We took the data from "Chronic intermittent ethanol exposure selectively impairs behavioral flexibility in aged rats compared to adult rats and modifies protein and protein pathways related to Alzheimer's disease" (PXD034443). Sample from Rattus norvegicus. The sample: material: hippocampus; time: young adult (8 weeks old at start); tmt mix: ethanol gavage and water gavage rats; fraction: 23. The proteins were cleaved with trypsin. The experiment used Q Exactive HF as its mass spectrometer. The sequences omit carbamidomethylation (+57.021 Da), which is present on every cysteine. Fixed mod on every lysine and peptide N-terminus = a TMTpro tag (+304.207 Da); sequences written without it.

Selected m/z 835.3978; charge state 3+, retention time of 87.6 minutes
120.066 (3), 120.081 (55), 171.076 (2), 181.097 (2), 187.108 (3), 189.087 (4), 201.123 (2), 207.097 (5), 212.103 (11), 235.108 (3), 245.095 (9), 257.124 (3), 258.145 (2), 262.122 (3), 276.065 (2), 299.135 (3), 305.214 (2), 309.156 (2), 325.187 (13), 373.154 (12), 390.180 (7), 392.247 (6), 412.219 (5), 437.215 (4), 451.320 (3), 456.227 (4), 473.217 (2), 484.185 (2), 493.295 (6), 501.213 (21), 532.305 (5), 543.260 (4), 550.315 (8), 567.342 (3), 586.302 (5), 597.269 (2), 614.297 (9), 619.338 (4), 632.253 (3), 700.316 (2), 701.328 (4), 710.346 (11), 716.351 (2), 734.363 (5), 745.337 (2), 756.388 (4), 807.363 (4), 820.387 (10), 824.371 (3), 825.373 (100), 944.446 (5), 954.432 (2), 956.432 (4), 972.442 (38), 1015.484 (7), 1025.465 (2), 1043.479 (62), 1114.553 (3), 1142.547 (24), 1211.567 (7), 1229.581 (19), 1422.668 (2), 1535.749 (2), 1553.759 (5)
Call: STGCDFAVSPNLMPM[+15.9949]QQIST
Match probability: 95%
Mods: oxidation on M15; Elemental formula: C99[13C]7H171N25[15N]2O36S3; Share of listed intensity explained: 88%; Backbone bonds with an ion: 13 of 19; Protein match: Succinyl-CoA:3-ketoacid coenzyme A transferase 1, mitochondrial (Oxct1, B2GV06); Order taken from the database: P10-L12, P14-I18
Fragment matches: {"120.066": "y1", "120.081": "immonium F", "187.108": "internal-VS", "189.087": "y2-H2O", "201.123": "internal-IS", "207.097": "y2", "212.103": "internal-PN", "245.095": "internal-PM[+15.9949]", "257.124": "internal-QQ", "258.145": "internal-AVS", "276.065": "internal-CD", "299.135": "internal-SPN", "305.214": "intact tag", "325.187": "internal-PNL", "373.154": "internal-PM[+15.9949]Q", "392.247": "b1", "412.219": "internal-SPNL", "456.227": "internal-PNLM", "493.295": "b2", "501.213": "internal-PM[+15.9949]QQ", "532.305": "b3-H2O", "550.315": "b3", "614.297": "internal-PM[+15.9949]QQI", "700.316": "internal-PNLMPM[+15.9949]", "701.328": "internal-PM[+15.9949]QQIS", "710.346": "b4", "756.388": "y7-CH4SO", "807.363": "b5-H2O", "820.387": "y7", "825.373": "b5", "944.446": "a6", "954.432": "b6-H2O", "972.442": "b6", "1015.484": "a7", "1025.465": "b7-H2O", "1043.479": "b7", "1114.553": "a8", "1142.547": "b8", "1211.567": "b9-H2O", "1229.581": "b9", "1422.668": "b11-H2O", "1535.749": "b12-H2O", "1553.759": "b12"}